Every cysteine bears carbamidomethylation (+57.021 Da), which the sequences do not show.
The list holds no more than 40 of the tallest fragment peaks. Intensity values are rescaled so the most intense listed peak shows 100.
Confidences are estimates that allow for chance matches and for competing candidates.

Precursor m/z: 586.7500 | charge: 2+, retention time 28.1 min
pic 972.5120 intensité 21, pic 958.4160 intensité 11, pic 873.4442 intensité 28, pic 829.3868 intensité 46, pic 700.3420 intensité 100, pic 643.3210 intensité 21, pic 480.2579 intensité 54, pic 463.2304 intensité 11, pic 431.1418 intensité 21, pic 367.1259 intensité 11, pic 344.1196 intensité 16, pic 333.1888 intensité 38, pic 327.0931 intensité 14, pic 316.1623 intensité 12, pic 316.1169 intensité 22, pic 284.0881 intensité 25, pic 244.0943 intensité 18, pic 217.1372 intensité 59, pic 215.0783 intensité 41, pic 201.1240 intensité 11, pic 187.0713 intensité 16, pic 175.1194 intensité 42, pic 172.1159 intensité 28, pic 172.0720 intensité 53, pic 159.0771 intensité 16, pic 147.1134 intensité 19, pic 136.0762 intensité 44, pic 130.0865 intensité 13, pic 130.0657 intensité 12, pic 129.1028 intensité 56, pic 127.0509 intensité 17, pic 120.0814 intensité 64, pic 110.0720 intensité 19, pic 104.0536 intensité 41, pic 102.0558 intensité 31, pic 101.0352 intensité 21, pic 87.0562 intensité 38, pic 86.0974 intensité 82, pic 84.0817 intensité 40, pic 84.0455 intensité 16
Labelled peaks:
175.1194	y1
333.1888	y3
480.2579	y4
643.3210	y5
700.3420	y6
829.3868	y7
101.0352	b1
215.0783	b2
344.1196	b3
316.1623	y3-NH3
463.2304	y4-NH3
327.0931	b3-NH3
159.0771	int. GT
187.0713	int. EG
244.0943	int. NE
316.1169	int. EEG
84.0455	E-H2O immonium
87.0562	N immonium
102.0558	E immonium
120.0814	F immonium
136.0762	Y immonium
Top hit: [+43.0058]-GNEEGYFGTR [99%]
Modified residues: carbamylation on the N-terminus; Elemental formula: C49H69N15O19; Theoretical neutral mass: 1171.4894 Da; Mass error: -3.4 ppm; Intensity explained: 55%; Backbone bonds with an ion: 8 of 9; Protein: Fibulin-2 (FBLN2, P98095); Protein positions: 1124-1133; Residues whose order the peaks leave open: G8-T9

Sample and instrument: Sample from Homo sapiens. Experimental condition: material: lung tissue; clinical group: lung squamous cell carcinoma tumor; method: label-free LC-MS/MS, Q Exactive, basic reversed-phase fractionation; fraction: bRPLC fraction 10. Enzyme: trypsin. MS2 fragmentation method: HCD.